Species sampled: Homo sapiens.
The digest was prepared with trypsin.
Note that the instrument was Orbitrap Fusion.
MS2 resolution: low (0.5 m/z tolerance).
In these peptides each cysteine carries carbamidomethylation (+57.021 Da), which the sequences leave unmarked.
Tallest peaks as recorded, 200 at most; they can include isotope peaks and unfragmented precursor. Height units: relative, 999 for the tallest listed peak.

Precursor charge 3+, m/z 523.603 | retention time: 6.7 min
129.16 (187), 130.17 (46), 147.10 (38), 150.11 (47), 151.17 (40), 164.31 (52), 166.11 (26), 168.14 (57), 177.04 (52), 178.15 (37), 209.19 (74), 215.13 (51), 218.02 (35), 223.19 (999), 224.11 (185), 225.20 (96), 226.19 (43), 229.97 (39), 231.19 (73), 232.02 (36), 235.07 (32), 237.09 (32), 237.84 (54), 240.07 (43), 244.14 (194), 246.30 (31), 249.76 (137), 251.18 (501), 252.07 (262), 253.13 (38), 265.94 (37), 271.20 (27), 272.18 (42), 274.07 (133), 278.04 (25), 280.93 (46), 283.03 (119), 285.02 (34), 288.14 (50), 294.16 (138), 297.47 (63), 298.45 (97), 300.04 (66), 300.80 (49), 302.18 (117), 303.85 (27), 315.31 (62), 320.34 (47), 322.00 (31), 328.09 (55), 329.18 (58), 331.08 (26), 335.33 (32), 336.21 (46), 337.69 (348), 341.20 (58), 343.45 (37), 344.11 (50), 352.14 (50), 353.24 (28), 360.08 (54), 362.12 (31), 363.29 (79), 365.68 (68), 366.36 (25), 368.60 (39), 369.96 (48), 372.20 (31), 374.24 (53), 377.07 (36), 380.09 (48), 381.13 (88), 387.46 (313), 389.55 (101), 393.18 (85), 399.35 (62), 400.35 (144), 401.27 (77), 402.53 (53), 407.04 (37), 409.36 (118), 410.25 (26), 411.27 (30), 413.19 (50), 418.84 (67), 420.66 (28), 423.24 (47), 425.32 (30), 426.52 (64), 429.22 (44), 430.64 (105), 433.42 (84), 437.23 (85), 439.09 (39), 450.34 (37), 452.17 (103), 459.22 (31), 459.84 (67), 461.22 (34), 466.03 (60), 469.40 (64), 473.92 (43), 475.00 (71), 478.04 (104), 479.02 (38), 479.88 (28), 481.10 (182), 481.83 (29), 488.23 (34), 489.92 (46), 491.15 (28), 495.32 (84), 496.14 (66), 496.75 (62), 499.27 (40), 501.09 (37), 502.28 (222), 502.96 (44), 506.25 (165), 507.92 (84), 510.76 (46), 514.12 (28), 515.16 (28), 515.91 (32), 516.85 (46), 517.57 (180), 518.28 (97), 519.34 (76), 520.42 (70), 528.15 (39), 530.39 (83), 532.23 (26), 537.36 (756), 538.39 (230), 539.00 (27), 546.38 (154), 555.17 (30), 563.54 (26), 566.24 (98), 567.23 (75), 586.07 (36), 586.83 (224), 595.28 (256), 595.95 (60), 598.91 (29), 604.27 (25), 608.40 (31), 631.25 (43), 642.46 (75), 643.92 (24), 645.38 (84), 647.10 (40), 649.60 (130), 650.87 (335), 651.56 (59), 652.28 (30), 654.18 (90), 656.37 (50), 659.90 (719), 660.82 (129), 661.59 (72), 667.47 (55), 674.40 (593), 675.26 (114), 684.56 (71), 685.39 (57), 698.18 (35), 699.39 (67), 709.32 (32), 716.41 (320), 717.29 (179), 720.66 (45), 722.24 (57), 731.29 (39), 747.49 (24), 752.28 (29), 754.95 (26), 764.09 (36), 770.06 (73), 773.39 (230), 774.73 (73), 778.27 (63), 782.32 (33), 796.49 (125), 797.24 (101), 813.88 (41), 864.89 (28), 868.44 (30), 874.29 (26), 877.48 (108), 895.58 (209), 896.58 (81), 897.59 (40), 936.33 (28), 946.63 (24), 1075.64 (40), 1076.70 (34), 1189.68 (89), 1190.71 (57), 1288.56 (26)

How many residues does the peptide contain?
It contains 13 residues.

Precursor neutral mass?
Multiplying (m/z − 1.00728) by 3 gives a neutral mass of 1567.787 Da.

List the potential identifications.
HIEGETEVHHRPK, 99%

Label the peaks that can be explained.
y1-H2O+ = 129.16; y1+ = 147.10; a2+ = 223.19; y2+ = 244.14; b2+ = 251.18; y5++ = 337.69; y6++ = 387.46; y3+ = 400.35; b4+ = 437.23; y7++ = 452.17; y12+++ = 478.04; y8++ = 502.28; b9-H2O++ = 507.92; y4+ = 537.36; y4+ M+1 = 538.39; b5+ = 566.24; y10++ = 595.28; y11-H2O++ = 650.87; y11++ = 659.90; y5+ = 674.40; y5+ M+1 = 675.26; y12++ = 716.41; y6+ = 773.39; b7+ = 796.49; b8-H2O+ = 877.48; b8+ = 895.58; b8+ M+1 = 896.58; y10+ = 1189.68; y10+ M+1 = 1190.71

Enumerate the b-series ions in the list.
b2, b4, b5, b7 and b8.

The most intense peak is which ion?
m/z 223.19 represents a2+, namely the first 2 residues (HI), charge 1+, minus CO.